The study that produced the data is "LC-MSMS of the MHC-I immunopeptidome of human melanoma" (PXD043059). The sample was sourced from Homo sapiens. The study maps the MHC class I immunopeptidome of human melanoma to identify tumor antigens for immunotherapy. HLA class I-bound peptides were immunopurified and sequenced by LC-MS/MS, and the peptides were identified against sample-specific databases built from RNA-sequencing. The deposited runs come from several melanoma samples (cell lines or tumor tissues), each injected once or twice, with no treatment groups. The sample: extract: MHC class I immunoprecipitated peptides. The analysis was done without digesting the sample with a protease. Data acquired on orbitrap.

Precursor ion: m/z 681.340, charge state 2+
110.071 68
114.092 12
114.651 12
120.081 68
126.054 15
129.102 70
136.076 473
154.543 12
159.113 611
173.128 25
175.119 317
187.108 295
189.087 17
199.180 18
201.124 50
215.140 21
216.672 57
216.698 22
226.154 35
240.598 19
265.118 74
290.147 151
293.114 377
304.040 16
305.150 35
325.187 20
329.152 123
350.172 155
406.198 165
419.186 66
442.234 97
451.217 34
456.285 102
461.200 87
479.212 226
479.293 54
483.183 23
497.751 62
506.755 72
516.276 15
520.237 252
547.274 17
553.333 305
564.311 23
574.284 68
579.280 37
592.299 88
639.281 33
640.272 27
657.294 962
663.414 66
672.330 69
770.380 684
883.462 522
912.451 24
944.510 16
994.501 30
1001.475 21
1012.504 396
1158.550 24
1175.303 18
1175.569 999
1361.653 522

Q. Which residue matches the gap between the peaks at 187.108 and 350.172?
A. Gap of 163.064 observed, consistent with residue mass 163.063 for tyrosine (Y).

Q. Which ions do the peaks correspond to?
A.
1175.569,y9
657.294,y5
770.380,y6
159.113,a2
883.462,y7
136.076,imm(Y)
1012.504,y8
293.114,YE internal
175.119,y1
187.108,b2
520.237,y4
479.212,b4
406.198,YEL internal
350.172,b3
290.147,y2
329.152,y5^2
442.234,y7^2
592.299,b5
461.200,b4-H2O
265.118,YE-CO internal
506.755,y8^2
672.330,precursor-H2O^2
110.071,imm(H)
574.284,b5-H2O
419.186,y3
497.751,y8-H2O^2
579.280,y9-H2O^2
451.217,a4
639.281,y5-H2O
994.501,y8-H2O
640.272,y5-NH3
1158.550,y9-NH3
483.183,HTED internal

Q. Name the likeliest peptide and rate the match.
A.
* SVYELIHTEDR (high)